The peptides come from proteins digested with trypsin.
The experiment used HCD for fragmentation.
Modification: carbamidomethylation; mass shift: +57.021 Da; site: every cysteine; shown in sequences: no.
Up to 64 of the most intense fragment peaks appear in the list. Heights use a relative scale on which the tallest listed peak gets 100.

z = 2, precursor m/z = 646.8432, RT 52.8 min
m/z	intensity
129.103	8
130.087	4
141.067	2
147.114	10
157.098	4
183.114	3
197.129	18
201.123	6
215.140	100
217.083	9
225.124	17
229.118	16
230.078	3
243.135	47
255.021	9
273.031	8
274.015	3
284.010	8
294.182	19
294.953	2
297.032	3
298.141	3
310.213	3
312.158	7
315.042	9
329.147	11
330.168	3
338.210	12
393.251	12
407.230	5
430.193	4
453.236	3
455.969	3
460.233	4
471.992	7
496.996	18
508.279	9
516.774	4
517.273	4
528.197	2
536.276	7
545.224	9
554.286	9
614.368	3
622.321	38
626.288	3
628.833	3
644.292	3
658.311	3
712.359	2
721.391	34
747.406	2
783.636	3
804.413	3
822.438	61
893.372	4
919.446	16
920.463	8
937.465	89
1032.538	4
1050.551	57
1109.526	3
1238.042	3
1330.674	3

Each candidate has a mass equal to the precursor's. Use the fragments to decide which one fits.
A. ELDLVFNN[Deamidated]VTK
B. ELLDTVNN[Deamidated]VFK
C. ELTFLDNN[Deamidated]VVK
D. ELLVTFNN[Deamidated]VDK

B.

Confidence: confident, 98%
Peaks accounted for: 129.103 y(1)-H2O | 130.087 y(1)-NH3 | 147.114 y(1) | 183.114 internal-TV-H2O | 201.123 internal-TV | 215.140 a(2) | 217.083 internal-DT | 225.124 b(2)-H2O | 229.118 internal-LD | 230.078 internal-NN[Deamidated] | 243.135 b(2) | 294.182 y(2) | 312.158 internal-LDT-H2O | 329.147 internal-VNN[Deamidated] | 330.168 internal-LDT | 338.210 b(3)-H2O | 393.251 y(3) | 430.193 internal-DTVN | 453.236 b(4)-H2O | 460.233 y(8)-H2O²⁺ | 508.279 y(4) | 516.774 y(9)-H2O²⁺ | 517.273 y(9)-H2O²⁺ 13C | 554.286 b(5)-H2O | 622.321 y(5) | 721.391 y(6) | 822.438 y(7) | 937.465 y(8) | 1032.538 y(9)-H2O | 1050.551 y(9)